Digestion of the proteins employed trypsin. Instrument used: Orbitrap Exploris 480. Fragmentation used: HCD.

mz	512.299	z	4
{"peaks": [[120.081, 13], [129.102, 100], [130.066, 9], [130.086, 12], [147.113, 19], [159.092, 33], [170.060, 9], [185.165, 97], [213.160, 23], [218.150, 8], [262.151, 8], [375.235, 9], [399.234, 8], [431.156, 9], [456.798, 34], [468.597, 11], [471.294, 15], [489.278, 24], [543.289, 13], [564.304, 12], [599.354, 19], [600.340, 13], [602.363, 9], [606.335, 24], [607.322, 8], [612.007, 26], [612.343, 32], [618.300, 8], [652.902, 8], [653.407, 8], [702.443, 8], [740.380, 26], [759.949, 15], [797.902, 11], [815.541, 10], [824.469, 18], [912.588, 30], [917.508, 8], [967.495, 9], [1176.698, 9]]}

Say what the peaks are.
[(147.11, "y1 +K"), (218.15, "y2 +A"), (815.54, "y8"), (912.59, "y9 +P"), (456.80, "y9++"), (1176.70, "y11 +YT"), (652.90, "y12++ +K"), (759.95, "y14++ +DV"), (824.47, "y15++ +E"), (917.51, "y16++ +W"), (612.01, "y16+++"), (213.16, "b2 +LV"), (129.10, "y1-H2O"), (130.09, "y1-NH3"), (607.32, "b10-H2O++"), (185.17, "a2"), (431.16, "int WED"), (159.09, "W immonium"), (612.34, "y16+++ iso1"), (653.41, "y12++ iso1")]

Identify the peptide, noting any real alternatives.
{"LVWEDVKYTPGTLKVVAK": "99%"}

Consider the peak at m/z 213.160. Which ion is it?
mz=213.160; ion=b2; description=the first 2 residues (LV), charge 1+

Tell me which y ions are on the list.
y1, y2, y8, y9, y11, y12, y14, y15 and y16.